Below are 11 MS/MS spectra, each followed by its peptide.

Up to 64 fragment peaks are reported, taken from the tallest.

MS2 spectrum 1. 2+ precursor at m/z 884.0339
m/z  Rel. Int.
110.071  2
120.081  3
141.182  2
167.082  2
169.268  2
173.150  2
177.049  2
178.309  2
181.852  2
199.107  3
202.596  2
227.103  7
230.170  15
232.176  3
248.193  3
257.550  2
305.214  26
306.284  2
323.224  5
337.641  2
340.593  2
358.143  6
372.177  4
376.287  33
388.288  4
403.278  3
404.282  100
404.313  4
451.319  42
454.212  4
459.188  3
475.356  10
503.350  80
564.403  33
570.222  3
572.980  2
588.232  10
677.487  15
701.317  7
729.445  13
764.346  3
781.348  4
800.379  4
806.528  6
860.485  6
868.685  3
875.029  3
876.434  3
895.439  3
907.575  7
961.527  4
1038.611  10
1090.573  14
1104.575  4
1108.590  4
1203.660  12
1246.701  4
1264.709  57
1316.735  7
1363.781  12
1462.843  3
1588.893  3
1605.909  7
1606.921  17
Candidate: [TMTpro]-VVPEMTEILK[TMTpro] 99%
Precursor mass error: +1.3 ppm
Cleavages seen: 8 of 9
Labelled peaks:
y1 451.32
y2 564.40
y3 677.49
y4 806.53
y5 907.58
y6 1038.61
y8 1264.71
y9 1363.78
b1 404.28
b2 503.35
b4 729.45
b5 860.49
b6 961.53
b7 1090.57
b8 1203.66
b9 1316.74
y8-H2O 1246.70
a1 376.29
a2 475.36
precursor-H2O++ 875.03
int PE-CO 199.11
int PE 227.10
int PEM 358.14
int PEMT 459.19
int PEMTE 588.23
int PEMTEI 701.32
cleaved tag 305.21

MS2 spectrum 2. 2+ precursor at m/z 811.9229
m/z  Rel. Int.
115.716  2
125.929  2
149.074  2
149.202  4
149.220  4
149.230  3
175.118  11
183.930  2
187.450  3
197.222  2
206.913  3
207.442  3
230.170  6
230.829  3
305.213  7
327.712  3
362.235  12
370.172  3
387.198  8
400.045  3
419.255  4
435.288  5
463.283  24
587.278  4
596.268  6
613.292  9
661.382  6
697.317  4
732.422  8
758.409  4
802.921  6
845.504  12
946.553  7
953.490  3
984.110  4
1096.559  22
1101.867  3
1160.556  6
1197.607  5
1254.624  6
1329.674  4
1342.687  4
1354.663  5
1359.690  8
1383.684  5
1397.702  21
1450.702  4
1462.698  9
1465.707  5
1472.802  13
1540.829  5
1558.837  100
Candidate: [TMTpro]-GTPTAITPEM[Oxidation]ER 99%
Precursor mass error: +0.4 ppm
Cleavages seen: 7 of 11
Labelled peaks:
y1 175.12
y10 1160.56
b1 362.24
b2 463.28
b4 661.38
b5 732.42
b6 845.50
b7 946.55
y3-CH4SO 387.20
y5-CH4SO 613.29
y10-CH4SO 1096.56
y11-CH4SO 1197.61
a2 435.29
precursor-H2O++ 802.92
cleaved tag 305.21

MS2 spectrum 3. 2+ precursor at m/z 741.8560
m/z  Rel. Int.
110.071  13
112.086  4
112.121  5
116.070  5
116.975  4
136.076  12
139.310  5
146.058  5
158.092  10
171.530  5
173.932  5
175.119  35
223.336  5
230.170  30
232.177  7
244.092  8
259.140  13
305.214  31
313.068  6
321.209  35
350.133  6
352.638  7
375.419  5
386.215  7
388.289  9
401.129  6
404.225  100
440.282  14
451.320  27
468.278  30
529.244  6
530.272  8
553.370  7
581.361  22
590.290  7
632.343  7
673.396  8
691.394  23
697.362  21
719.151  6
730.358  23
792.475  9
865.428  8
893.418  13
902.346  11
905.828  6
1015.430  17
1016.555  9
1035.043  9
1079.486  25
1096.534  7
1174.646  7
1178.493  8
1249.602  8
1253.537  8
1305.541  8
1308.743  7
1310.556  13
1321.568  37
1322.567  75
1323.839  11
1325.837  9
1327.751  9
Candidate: [+304.2071]-YIC[+45.9877]YADQTR 90%
Labelled peaks:
y1 175.12
y3 404.23
y5 590.29
y7 902.35
y8 1015.43
b1 468.28
b2 581.36
b3 730.36
b4 893.42
b6 1079.49
y1-NH3 158.09
y2-NH3 259.14
y3-H2O 386.22
a1 440.28
a2 553.37
a4 865.43
int YAD 350.13
R-NH3 immonium 112.09
Y immonium 136.08
cleaved tag 305.21

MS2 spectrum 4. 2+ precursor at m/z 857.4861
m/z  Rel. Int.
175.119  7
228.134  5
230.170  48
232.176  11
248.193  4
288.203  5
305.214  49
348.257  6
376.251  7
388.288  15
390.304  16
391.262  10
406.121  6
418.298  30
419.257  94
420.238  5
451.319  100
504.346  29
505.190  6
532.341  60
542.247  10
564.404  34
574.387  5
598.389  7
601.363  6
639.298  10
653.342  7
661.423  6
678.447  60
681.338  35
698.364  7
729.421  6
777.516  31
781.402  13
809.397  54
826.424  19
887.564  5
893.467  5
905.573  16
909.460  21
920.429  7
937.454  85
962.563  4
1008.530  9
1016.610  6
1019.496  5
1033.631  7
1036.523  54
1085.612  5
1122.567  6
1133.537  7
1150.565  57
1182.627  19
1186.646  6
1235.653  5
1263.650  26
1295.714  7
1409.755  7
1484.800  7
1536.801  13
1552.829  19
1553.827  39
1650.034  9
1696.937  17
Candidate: [+304.2071]-NIC[+45.9877]QQVNIK[+304.2071] 90%
Labelled peaks:
y1 451.32
y2 564.40
y3 678.45
y4 777.52
y5 905.57
y6 1033.63
y7 1182.63
y8 1295.71
b1 419.26
b2 532.34
b3 681.34
b4 809.40
b5 937.45
b6 1036.52
b7 1150.57
b8 1263.65
y3-NH3 661.42
y6-NH3 1016.61
b5-NH3 920.43
b6-NH3 1019.50
b7-NH3 1133.54
a1 391.26
a2 504.35
a3 653.34
a4 781.40
a5 909.46
a6 1008.53
a7 1122.57
a8 1235.65
int QV 228.13
int C[+45.9877]QQ 406.12
int C[+45.9877]QQV 505.19
cleaved tag 305.21

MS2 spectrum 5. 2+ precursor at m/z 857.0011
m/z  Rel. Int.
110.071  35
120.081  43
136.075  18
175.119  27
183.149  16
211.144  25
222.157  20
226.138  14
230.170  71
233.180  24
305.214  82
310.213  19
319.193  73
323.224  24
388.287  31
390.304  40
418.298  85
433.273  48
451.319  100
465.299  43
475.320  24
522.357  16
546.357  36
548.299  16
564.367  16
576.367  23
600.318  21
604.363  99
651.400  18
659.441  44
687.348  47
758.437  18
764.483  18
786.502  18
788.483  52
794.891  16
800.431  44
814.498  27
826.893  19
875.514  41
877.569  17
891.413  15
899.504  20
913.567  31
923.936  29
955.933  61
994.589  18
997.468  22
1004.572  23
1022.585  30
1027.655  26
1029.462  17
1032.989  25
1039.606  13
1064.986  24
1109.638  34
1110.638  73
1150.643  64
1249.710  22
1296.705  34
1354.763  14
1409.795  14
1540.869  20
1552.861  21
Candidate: [+304.2071]-IGEPLVLSC[+45.9877]K[+304.2071] 90%
Labelled peaks:
y1 451.32
y2 600.32
y3 687.35
y4 800.43
y5 899.50
y7 1109.64
b1 418.30
b2 475.32
b3 604.36
b5 814.50
b6 913.57
a1 390.30
a3 576.37
a5 786.50
int PLV 310.21
cleaved tag 305.21

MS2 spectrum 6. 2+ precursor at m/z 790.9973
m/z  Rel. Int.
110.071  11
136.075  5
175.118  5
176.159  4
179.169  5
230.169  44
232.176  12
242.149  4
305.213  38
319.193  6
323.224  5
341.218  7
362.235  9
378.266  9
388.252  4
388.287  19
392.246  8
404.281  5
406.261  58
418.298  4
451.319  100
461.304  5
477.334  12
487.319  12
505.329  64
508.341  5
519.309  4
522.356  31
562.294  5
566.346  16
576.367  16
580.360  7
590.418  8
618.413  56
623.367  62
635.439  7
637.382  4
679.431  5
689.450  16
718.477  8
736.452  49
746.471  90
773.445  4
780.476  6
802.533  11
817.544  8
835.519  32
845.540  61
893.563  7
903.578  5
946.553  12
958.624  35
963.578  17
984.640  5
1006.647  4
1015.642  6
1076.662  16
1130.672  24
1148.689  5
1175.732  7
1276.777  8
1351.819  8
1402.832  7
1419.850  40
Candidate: [TMTpro]-TVLQVLGDK[TMTpro] 99%
Precursor mass error: +0.4 ppm
Cleavages seen: 8 of 8
Labelled peaks:
y1 451.32
y2 566.35
y3 623.37
y4 736.45
y5 835.52
y6 963.58
y7 1076.66
y8 1175.73
b1 406.26
b2 505.33
b3 618.41
b4 746.47
b5 845.54
b6 958.62
b7 1015.64
b8 1130.67
y6-NH3 946.55
b2-H2O 487.32
a1 378.27
a2 477.33
a3 590.42
a4 718.48
a5 817.54
int LQ 242.15
int VLQ 341.22
cleaved tag 305.21

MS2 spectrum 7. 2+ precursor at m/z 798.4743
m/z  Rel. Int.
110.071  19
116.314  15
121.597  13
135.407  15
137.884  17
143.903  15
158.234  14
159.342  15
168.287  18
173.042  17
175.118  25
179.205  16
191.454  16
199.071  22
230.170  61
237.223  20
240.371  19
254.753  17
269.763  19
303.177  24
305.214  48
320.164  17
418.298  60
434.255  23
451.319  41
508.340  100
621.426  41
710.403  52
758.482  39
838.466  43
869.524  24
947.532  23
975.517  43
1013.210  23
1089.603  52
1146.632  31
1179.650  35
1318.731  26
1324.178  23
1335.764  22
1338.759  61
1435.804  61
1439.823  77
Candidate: [TMTpro]-LYEQHLGK[TMTpro] 99%
Precursor mass error: +0.8 ppm
Cleavages seen: 6 of 7
Labelled peaks:
y1 451.32
y2 508.34
y3 621.43
y4 758.48
b1 418.30
b3 710.40
b4 838.47
b5 975.52
H immonium 110.07
cleaved tag 305.21

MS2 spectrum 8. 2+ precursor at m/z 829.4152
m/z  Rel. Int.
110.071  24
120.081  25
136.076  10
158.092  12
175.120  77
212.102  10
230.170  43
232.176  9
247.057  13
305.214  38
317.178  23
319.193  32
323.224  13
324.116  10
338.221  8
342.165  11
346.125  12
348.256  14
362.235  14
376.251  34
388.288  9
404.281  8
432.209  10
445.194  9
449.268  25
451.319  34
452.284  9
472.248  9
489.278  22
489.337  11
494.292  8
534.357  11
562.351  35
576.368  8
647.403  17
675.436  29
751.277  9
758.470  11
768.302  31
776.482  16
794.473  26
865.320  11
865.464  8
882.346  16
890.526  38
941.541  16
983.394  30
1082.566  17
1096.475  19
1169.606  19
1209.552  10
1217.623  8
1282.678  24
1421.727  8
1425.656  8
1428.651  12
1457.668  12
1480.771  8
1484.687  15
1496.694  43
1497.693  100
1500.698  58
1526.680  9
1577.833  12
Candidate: [+304.2071]-GSIITNPC[+45.9877]VVC[+45.9877]R 90%
Labelled peaks:
y1 175.12
y2 324.12
y6 768.30
y7 882.35
y8 983.39
y9 1096.48
y10 1209.55
b1 362.24
b2 449.27
b3 562.35
b4 675.44
b5 776.48
b6 890.53
y1-NH3 158.09
y6-NH3 751.28
y7-NH3 865.32
b5-H2O 758.47
b9-H2O 1217.62
a3 534.36
int PC[+45.9877]V 346.13
int PC[+45.9877]VV 445.19
cleaved tag 305.21

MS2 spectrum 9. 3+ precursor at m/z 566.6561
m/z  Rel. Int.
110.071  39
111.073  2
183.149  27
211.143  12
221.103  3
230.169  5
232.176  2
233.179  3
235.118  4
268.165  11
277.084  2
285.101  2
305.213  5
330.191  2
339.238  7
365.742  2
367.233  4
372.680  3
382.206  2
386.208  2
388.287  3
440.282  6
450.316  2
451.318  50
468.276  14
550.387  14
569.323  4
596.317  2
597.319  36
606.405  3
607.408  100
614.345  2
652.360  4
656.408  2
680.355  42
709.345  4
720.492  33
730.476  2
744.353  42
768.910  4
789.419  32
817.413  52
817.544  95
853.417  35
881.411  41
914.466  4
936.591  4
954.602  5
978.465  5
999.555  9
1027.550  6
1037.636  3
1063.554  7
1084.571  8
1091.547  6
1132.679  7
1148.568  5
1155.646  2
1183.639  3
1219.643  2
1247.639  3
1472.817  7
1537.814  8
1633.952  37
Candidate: [TMTpro]-YEM[Oxidation]HPLGVK[TMTpro] 99%
Precursor mass error: -0.2 ppm
Cleavages seen: 8 of 8
Labelled peaks:
y1 451.32
y2 550.39
y3 607.41
y4 720.49
y5 817.54
y6 954.60
b1 468.28
b2 597.32
b3 744.35
b4 881.41
b5 978.47
b6 1091.55
b7 1148.57
b8 1247.64
y7-CH4SO 1037.64
b3-CH4SO 680.36
b4-CH4SO 817.41
b5-CH4SO 914.47
b6-CH4SO 1027.55
b7-CH4SO 1084.57
b8-CH4SO 1183.64
a1 440.28
a2 569.32
a4 853.42
a6 1063.55
a8 1219.64
int PL-CO 183.15
int PL 211.14
int HP 235.12
int PLG 268.17
int EM[Oxidation] 277.08
int M[Oxidation]H 285.10
int PLGV 367.23
H immonium 110.07
cleaved tag 305.21
H immonium iso1 111.07

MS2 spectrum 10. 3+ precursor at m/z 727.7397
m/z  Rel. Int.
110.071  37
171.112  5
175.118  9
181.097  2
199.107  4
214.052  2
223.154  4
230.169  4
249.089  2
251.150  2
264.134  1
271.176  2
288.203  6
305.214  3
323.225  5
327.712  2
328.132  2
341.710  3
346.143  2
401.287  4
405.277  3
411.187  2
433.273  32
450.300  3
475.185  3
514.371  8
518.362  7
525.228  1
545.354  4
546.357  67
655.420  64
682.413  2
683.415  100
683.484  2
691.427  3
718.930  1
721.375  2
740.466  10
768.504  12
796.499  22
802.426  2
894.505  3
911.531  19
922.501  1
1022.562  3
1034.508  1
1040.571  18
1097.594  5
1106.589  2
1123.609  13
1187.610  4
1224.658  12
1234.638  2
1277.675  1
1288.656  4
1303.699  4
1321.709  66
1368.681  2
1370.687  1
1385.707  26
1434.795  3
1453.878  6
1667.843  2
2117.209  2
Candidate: [TMTpro]-QLHIPTM[Oxidation]ENGPELILR 99%
Precursor mass error: +1.1 ppm
Cleavages seen: 13 of 15
Labelled peaks:
y1 175.12
y2 288.20
y3 401.29
y4 514.37
y6 740.47
y8 911.53
y9 1040.57
y10 1187.61
y11 1288.66
y12 1385.71
b1 433.27
b2 546.36
b3 683.42
b4 796.50
b10++ 721.38
b12 1667.84
y2-NH3 271.18
y8-NH3 894.51
y9-H2O 1022.56
y10-CH4SO 1123.61
y11-CH4SO 1224.66
y12-CH4SO 1321.71
y12-NH3 1368.68
y13-CH4SO 1434.80
a1 405.28
a2 518.36
a3 655.42
a4 768.50
int PT-CO 171.11
int PT-H2O 181.10
int PT 199.11
int LH-CO 223.15
int TM[Oxidation] 249.09
int LH 251.15
int PTM[Oxidation]-H2O 328.13
int PTM[Oxidation] 346.14
int PTM[Oxidation]E 475.19
H immonium 110.07
cleaved tag 305.21

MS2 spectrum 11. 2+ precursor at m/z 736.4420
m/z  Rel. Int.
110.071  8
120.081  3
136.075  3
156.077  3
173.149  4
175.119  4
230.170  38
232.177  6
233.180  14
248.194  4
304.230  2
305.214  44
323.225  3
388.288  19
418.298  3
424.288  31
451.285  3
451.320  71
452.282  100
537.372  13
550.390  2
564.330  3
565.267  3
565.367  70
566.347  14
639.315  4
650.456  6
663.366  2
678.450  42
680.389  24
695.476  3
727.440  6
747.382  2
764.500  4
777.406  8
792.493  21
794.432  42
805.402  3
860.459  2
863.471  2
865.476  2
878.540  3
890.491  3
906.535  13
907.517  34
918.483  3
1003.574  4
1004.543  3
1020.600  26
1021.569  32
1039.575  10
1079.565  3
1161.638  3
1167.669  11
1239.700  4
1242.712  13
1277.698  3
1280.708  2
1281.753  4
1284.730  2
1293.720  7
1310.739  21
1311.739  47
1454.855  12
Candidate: [TMTpro]-FLLNNDK[TMTpro] 99%
Precursor mass error: +0.2 ppm
Cleavages seen: 6 of 6
Labelled peaks:
y1 451.32
y2 566.35
y3 680.39
y4 794.43
y5 907.52
y6 1020.60
b1 452.28
b2 565.37
b3 678.45
b4 792.49
b5 906.54
b6 1021.57
y3-NH3 663.37
y4-NH3 777.41
y5-NH3 890.49
y6-NH3 1003.57
b6-NH3 1004.54
a1 424.29
a2 537.37
a3 650.46
a4 764.50
a5 878.54
precursor-H2O++ 727.44
F immonium 120.08
cleaved tag 305.21

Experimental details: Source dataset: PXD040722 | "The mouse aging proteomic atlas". Sample species: Mus musculus. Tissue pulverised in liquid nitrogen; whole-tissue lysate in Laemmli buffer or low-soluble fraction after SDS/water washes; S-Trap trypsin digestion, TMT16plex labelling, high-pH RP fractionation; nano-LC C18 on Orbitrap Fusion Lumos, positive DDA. The digesting enzyme was trypsin. Measured on Orbitrap Fusion Lumos.